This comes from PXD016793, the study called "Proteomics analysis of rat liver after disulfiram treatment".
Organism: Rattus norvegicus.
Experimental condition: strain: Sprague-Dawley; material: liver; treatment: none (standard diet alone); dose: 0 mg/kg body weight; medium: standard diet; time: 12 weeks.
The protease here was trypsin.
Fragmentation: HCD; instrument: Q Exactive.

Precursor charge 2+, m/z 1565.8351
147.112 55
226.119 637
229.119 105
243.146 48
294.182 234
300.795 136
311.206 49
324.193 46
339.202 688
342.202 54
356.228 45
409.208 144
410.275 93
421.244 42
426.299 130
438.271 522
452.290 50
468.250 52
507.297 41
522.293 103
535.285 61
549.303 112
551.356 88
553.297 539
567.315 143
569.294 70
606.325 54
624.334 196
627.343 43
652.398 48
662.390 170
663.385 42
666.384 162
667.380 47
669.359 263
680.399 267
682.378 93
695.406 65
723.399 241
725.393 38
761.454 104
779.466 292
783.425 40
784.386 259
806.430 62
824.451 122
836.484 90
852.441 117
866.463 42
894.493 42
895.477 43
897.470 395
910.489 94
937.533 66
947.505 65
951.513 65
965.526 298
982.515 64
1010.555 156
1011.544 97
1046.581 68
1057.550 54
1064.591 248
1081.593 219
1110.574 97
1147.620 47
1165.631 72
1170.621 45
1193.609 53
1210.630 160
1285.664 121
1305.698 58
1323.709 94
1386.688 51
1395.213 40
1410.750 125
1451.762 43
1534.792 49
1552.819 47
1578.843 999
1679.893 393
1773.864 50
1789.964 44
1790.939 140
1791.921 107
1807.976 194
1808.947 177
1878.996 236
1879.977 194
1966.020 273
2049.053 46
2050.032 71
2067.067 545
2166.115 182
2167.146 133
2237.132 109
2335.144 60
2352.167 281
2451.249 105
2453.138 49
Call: EVLPQLVDAVTSAQTPASLEAILDFLDFK (near certain)
Modified residues: none; Elemental formula: C143H228N32O46; Precursor mass error: +2.3 ppm; Share of listed intensity explained: 75%; Cleavages seen: 24 of 28; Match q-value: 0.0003; Protein: Microsomal triglyceride transfer protein large subunit (Mttp, D4A1W8); Location: 354-382; Taxon: Rattus norvegicus
Annotation: y1 147.112 | PQ internal 226.119 | b2 229.119 | y2 294.182 | b3-H2O 324.193 | LPQ internal 339.202 | b3 342.202 | y3 409.208 | b4-H2O 421.244 | VLPQ internal 438.271 | LPQL internal 452.290 | y4 522.293 | b5-H2O 549.303 | PQLVD internal 553.297 | b5 567.315 | PASLEA internal 569.294 | PQLVDA internal 624.334 | a6 652.398 | b6-H2O 662.390 | y5 669.359 | b6 680.399 | b7-H2O 761.454 | b7 779.466 | y6 784.386 | b8 894.493 | y16-H2O(2+) 895.477 | y7 897.470 | a9 937.533 | b9-H2O 947.505 | b9 965.526 | y8 1010.555 | b10-H2O 1046.581 | b10 1064.591 | y9 1081.593 | y21-NH3(2+) 1110.574 | b11-H2O 1147.620 | b11 1165.631 | y10-NH3 1193.609 | y10 1210.630 | b13-H2O 1305.698 | b13 1323.709 | y26(2+) 1395.213 | y12 1410.750 | b14 1451.762 | b15-H2O 1534.792 | b15 1552.819 | y14 1578.843 | y15 1679.893 | b18-NH3 1790.939 | y17 1878.996 | y18 1966.020 | y19-H2O 2049.053 | y19 2067.067 | y20 2166.115 | y21 2237.132 | y22-NH3 2335.144 | y22 2352.167 | y23 2451.249